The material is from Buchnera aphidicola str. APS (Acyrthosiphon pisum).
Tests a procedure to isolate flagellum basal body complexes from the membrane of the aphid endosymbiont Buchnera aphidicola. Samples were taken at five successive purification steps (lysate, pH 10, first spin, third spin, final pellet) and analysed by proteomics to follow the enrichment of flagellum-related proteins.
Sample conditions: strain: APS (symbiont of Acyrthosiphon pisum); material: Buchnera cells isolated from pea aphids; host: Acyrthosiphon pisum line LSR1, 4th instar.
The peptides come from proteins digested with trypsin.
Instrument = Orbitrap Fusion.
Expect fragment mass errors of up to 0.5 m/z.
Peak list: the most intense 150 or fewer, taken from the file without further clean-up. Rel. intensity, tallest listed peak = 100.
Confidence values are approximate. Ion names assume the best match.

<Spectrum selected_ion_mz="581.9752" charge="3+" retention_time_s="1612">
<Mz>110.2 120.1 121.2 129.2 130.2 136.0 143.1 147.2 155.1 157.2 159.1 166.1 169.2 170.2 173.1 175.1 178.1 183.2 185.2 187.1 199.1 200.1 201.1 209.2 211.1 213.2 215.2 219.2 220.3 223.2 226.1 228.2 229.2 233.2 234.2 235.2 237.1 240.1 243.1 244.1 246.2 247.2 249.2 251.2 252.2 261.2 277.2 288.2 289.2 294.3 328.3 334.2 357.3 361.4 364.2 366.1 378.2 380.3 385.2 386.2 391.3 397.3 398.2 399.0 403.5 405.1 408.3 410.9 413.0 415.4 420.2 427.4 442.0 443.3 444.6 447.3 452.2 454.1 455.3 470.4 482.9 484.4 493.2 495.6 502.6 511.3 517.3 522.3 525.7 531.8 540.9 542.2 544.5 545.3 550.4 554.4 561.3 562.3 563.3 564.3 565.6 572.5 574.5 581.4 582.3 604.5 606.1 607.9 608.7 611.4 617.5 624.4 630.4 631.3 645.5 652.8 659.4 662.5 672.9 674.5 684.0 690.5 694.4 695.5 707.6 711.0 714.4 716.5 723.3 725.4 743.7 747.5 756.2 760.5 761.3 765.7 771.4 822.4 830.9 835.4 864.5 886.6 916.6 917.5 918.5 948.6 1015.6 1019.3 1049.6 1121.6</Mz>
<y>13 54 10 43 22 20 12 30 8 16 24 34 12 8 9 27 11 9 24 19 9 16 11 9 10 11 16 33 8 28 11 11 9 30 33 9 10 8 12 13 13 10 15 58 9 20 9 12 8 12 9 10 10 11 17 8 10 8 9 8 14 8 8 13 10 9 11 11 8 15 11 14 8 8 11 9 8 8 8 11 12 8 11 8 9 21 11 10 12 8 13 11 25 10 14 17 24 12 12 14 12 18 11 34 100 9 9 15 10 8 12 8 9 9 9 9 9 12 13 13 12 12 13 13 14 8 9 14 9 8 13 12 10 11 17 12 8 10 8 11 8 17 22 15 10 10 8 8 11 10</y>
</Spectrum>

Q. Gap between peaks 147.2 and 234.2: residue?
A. A residue mass of 87.0, that of serine (S), matches the observed gap of 87.0.

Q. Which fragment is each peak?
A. 147.2 y(1), 234.2 y(2), 760.5 y(6), 948.6 y(8), 1049.6 y(9), 617.5 y(11)^2+, 544.5 y(14)^3+, 251.2 b(2), 364.2 b(3), 511.3 b(4), 624.4 b(5), 695.5 b(6), 399.0 b(7)^2+, 756.2 b(13)^2+, 129.2 y(1)-18, 233.2 b(2)-18, 223.2 a(2), 110.2 H immonium, 120.1 F immonium

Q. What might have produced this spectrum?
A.
1. IHIFLATSTLHM[Oxidation]ESK (confident, 98%)

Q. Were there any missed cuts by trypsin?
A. No, none.

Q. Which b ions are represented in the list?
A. b2, b3, b4, b5, b6, b7 and b13.